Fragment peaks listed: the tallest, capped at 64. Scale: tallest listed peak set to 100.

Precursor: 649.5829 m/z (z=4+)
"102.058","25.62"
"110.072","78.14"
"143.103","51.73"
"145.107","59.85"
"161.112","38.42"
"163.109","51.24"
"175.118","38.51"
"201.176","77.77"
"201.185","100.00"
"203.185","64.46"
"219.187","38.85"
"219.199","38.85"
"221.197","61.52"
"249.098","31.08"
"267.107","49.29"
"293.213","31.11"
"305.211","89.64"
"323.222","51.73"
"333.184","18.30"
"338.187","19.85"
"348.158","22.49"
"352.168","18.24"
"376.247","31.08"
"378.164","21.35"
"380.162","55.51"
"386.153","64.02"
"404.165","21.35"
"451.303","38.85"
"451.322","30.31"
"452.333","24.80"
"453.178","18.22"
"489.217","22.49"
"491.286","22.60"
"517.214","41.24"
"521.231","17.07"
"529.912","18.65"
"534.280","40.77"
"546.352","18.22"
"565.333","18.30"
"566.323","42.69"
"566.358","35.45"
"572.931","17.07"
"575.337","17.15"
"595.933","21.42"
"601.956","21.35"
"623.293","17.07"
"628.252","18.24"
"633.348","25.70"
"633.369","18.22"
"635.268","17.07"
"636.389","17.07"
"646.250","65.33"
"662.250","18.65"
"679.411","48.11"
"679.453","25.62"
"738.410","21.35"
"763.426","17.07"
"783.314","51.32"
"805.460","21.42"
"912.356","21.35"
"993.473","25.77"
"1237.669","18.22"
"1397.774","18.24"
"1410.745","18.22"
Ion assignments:
| m/z | ion |
|---|---|
| 110.07 | Imm-H |
| 305.21 | tag ion |
| 352.17 | a3+ |
| 380.16 | b3+ |
| 451.32 | y1+ |
| 489.22 | a4+ |
| 517.21 | b4+ |
| 529.91 | b11+++ |
| 572.93 | b12+++ |
| 601.96 | b13+++ |
| 628.25 | b5-H2O+ |
| 646.25 | b5+ |
| 783.31 | b6+ |
| 912.36 | b7+ |
Leading candidate: (+42.01)-AEHHEHEEGK(+304.21)GESLLDK(+304.21)
Probability: 99%
Modified residues: acetylation on the N-terminus, an iTRAQ 8-plex tag on K10 and an iTRAQ 8-plex tag on K17; Precursor mass error: -6.2 ppm; Intensity explained: 25%; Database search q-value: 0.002; Neutral mass: 2594.302 Da

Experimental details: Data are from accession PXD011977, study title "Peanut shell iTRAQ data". Species: Arachis hypogaea. Recorded for this sample: run type: fraction series; material: shell; extract: high-pH reversed-phase peptide fraction; itraq channels: mixed treatment conditions. The enzyme used for digestion was trypsin. Spectrometer: TripleTOF 5600.